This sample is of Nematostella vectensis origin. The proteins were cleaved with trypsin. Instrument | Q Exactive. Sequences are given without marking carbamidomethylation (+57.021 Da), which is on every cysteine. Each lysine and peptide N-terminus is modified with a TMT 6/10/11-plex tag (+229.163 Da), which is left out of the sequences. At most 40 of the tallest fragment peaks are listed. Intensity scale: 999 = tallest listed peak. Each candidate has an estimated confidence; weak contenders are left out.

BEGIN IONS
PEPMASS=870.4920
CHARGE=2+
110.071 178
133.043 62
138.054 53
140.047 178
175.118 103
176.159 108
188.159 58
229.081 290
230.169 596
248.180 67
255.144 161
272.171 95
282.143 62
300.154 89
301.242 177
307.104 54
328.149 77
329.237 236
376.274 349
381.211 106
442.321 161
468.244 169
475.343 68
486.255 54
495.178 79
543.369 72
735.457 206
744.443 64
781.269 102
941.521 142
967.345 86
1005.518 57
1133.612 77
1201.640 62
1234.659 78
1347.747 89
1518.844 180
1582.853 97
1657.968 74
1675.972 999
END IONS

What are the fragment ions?
ion	m/z
y1 +K	376.274
y2 +V	475.343
y4 +PY	735.457
b1 +V	329.237
b2 +L	442.321
b3 +T	543.369
b6 +GGS	744.443
b8 +M(ox)N	1005.518
y9-CH4SO	1133.612
y10-CH4SO	1234.659
y11-CH4SO	1347.747
b8-CH4SO	941.521
b10-CH4SO	1201.640
a1	301.242
cleaved tag	230.169

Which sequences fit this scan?
VLTGGSM(ox)NPYVK - 0.99

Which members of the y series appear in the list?
y1, y2 and y4.

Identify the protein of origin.
alanine transaminase (NEMVEDRAFT_v1g236165, A7T0S1), residues 19 to 30.